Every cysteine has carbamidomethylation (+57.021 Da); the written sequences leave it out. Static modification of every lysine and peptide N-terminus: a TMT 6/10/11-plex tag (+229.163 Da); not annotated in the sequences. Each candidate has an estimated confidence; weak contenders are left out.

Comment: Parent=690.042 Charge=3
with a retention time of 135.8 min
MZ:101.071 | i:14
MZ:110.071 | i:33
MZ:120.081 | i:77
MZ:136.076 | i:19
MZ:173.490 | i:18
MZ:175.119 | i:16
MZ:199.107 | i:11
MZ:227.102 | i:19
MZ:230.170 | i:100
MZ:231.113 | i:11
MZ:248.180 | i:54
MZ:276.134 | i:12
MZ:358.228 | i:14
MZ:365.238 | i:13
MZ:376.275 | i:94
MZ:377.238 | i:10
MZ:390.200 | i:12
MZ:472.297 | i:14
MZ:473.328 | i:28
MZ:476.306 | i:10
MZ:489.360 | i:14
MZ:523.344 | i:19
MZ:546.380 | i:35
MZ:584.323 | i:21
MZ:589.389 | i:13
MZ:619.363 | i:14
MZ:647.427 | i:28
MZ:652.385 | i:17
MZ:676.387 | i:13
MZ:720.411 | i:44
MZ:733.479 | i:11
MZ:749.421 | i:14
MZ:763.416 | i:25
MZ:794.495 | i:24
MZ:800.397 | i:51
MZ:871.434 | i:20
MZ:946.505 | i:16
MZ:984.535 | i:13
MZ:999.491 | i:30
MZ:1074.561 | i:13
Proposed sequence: AGPETDAQFQFTGIK (confidence 0.99)
Share of listed intensity explained: 56%
Organism: Sus scrofa
Order not shown by the fragments: A1-G2, P3-E4, T5-D6, F9-Q10
Interpreted peaks:
* 376.275 = y1
* 489.360 = y2
* 546.380 = y3
* 647.427 = y4
* 794.495 = y5
* 358.228 = b2
* 584.323 = b4
* 800.397 = b6
* 871.434 = b7
* 999.491 = b8
* 199.107 = int(PE-CO)
* 227.102 = int(PE)
* 276.134 = int(QF)
* 101.071 = imm Q
* 120.081 = imm F
* 230.170 = tag ion

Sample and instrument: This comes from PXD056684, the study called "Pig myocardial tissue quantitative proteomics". Taxonomy: Sus scrofa domesticus. Recorded for this sample: strain: Large White; material: myocardial tissue. For digestion, trypsin was used. MS/MS on Orbitrap Fusion, fragmentation by HCD.